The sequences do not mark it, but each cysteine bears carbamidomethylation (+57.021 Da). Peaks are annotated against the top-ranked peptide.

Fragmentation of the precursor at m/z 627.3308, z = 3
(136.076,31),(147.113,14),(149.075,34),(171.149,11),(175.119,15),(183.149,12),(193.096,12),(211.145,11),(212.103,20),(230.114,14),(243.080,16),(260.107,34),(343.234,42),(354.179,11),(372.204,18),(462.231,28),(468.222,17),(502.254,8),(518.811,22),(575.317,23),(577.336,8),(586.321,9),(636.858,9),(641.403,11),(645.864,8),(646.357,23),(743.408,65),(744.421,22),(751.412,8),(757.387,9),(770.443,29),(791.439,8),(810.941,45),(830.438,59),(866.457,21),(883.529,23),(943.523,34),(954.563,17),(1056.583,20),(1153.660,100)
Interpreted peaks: 175.12: y1 +R, 575.32: y5, 646.36: y6 +A, 743.41: y7 +P, 372.20: y7 2+, 830.44: y8 +S, 943.52: y9 +I, 1153.66: y11 +PL, 577.34: y11 2+, 645.86: y12 2+ +H, 810.94: y15 2+ +TQT, 260.11: b2 +MQ, 230.11: y4-NH3 2+, 636.86: y12-H2O 2+, 751.41: y14-H2O 2+, 866.46: y16-NH3 2+, 243.08: b2-NH3, 183.15: internal PL-CO, 211.15: internal PL, 468.22: internal TQTH
First choice: MQTQTHPLISPAVGTE[Methyl]R 0.30
Precursor neutral mass: 1878.971 Da

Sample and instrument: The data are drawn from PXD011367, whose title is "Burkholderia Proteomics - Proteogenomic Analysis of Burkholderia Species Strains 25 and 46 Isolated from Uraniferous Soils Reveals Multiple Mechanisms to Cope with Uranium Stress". Origin (species): Burkholderia sp. H5.7(2011). Sample conditions: strain: SRS-46; genome: SAMN08567954; material: cells; treatment: untreated (no uranium); dose: 0 µM uranium; time: 1 day; medium: 4 M medium with 0.04% yeast extract. The proteins were cleaved with trypsin. Which instrument? Q Exactive.